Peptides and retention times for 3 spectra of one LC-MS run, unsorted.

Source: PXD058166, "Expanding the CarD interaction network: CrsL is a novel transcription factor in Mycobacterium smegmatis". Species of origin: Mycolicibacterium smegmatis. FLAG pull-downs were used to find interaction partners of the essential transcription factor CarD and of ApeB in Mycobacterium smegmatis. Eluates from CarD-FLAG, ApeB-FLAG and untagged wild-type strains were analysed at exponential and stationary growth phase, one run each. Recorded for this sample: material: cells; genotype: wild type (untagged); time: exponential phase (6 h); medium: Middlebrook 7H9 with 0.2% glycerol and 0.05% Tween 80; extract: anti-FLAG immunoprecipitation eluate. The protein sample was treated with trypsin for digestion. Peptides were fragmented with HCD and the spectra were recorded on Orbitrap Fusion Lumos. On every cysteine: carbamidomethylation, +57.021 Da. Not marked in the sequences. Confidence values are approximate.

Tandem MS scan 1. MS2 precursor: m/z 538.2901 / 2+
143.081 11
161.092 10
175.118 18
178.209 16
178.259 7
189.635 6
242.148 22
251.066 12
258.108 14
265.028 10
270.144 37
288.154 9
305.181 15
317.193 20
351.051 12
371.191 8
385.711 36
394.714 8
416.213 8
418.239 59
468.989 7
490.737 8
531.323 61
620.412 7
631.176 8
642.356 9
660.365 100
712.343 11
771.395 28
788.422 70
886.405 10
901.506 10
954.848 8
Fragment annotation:
| m/z | ion |
|---|---|
| 143.081 | int AA |
| 175.118 | y1 |
| 242.148 | int LQ |
| 258.108 | int QE |
| 270.144 | b3-H2O |
| 288.154 | b3 |
| 317.193 | y3 |
| 371.191 | int LQE |
| 385.711 | y7-H2O++ |
| 394.714 | y7++ |
| 416.213 | b4 |
| 418.239 | y4 |
| 531.323 | y5 |
| 642.356 | y6-H2O |
| 660.365 | y6 |
| 771.395 | y7-NH3 |
| 788.422 | y7 |
| 901.506 | y8 |
Match: SSLQELTAAR 0.99
RT (min): 28.8

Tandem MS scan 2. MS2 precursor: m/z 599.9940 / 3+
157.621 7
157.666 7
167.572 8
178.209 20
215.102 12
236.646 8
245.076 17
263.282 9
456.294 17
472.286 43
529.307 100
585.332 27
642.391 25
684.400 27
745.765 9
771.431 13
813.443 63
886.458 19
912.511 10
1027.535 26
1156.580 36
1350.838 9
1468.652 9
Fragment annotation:
| m/z | ion |
|---|---|
| 215.102 | int VD |
| 236.646 | y4++ |
| 245.076 | int DE |
| 456.294 | b4 |
| 472.286 | y4 |
| 529.307 | y5 |
| 585.332 | b5 |
| 642.391 | y6 |
| 684.400 | b6 |
| 771.431 | y7 |
| 813.443 | b7 |
| 886.458 | y8 |
| 912.511 | b8 |
| 1027.535 | b9 |
| 1156.580 | b10 |
Match: RTVVEVEVDEIGPSLR 0.99
RT (min): 43.6

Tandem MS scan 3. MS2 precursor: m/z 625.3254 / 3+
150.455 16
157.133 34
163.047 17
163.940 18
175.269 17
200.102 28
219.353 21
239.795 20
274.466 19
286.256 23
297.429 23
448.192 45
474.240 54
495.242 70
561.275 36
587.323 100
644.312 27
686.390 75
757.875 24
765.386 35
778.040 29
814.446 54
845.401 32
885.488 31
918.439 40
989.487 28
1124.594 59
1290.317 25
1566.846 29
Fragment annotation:
| m/z | ion |
|---|---|
| 200.102 | int QA |
| 448.192 | b4 |
| 474.240 | y4 |
| 495.242 | b9++ |
| 561.275 | b5 |
| 587.323 | y5 |
| 644.312 | b6-H2O |
| 686.390 | y6 |
| 814.446 | y7 |
| 885.488 | y8 |
| 918.439 | b8 |
Match: (-17.03)-QHQALTQQAAQVIGNQR 0.99
RT (min): 35.6